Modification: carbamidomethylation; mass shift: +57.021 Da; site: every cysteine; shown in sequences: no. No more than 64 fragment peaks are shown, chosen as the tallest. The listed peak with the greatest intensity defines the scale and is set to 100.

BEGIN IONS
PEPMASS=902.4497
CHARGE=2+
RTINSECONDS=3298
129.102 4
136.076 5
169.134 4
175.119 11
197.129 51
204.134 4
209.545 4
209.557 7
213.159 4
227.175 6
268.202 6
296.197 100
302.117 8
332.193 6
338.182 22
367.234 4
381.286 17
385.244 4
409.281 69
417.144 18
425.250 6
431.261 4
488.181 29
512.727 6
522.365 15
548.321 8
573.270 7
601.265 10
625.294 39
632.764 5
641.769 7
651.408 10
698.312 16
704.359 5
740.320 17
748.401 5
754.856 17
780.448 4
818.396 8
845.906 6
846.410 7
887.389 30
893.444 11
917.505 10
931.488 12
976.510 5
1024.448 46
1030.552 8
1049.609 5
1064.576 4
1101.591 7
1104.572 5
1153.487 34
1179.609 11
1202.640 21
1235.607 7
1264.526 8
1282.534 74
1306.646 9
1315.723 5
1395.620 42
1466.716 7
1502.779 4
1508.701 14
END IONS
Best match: [Delta:H(2)C(2)]-IGVLIEEHFDGTEYR
Posterior probability: 0.70
Measured neutral mass: 1802.885 Da
Peak labels:
b3	296.197
y10	1282.534
b4	409.281
b2	197.129
y8	1024.448
y11	1395.620
y5	625.294
y9	1153.487
y7	887.389
y2	338.182
y6	740.320
y12(2+)	754.856
a4	381.286
y11(2+)	698.312
b5	522.365
y12	1508.701
b10	1179.609
y1	175.119
p-H2O(2+)	893.444
b8	917.505
b6	651.408
y10-H2O	1264.526
y10(2+)	641.769
b13	1466.716
a3	268.202
y8(2+)	512.727
internal-LI	227.175
imm Y	136.076
y10-H2O(2+)	632.764
a2	169.134
b7	780.448
internal-VL	213.159
b9	1064.576

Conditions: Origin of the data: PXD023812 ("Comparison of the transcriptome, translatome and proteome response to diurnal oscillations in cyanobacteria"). The analysed material came from Synechocystis sp. PCC 6803 substr. GT-I. Experimental condition: strain: PCC 6803 substrain GT-I; material: cells; medium: BG-11; setting: turbidostat photobioreactor, artificial day-night light regime, 7% CO2. The proteins underwent trypsin digestion. Recorded with HCD fragmentation (instrument: Q Exactive HF).